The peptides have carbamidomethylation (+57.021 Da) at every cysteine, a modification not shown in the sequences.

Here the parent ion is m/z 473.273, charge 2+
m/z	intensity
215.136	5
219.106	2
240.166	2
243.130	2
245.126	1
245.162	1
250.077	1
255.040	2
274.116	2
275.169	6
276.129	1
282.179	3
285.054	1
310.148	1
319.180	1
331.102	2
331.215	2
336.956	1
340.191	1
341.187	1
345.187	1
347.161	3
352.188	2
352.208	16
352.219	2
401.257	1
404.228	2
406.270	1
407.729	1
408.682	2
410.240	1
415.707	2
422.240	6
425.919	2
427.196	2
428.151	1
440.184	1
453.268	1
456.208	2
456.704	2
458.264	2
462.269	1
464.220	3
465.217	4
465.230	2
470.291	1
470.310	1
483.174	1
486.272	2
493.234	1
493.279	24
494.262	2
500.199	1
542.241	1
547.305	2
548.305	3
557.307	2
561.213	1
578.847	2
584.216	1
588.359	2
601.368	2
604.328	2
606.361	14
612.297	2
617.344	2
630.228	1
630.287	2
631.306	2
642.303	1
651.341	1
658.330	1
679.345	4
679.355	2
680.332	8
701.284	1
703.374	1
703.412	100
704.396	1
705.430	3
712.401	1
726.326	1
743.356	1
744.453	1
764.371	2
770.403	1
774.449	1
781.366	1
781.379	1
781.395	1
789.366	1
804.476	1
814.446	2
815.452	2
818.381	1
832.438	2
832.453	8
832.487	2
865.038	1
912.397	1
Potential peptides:
* IEPIAFGAK, 99%
Monoisotopic mass: 944.5331 Da; Source protein: Elongation factor 1-beta (NEF87_002357, A0ABY6HUP3); Precursor neutral mass: 944.531 Da; Order not fixed by the main ion series: G7-K9
Peak identities: {"215.136": "a_2", "243.130": "b_2", "275.169": "y_3", "282.179": "internal PIA", "340.191": "b_3", "352.208": "y_7 2+", "404.228": "y_4-H2O", "407.729": "y_8-H2O 2+", "422.240": "y_4", "453.268": "b_4", "486.272": "internal PIAFG", "493.279": "y_5", "557.307": "internal PIAFGA", "606.361": "y_6", "703.412": "y_7", "814.446": "y_8-H2O", "832.453": "y_8"}

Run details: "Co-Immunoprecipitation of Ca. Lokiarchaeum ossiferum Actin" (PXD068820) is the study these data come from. Biological source: Candidatus Lokiarchaeum ossiferum. Sample details: material: formaldehyde-crosslinked cell lysate; treatment: anti-Lokiactin antibody pull-down; extract: immunoprecipitation, on-bead digest. Protease: trypsin. Measured on timsTOF HT.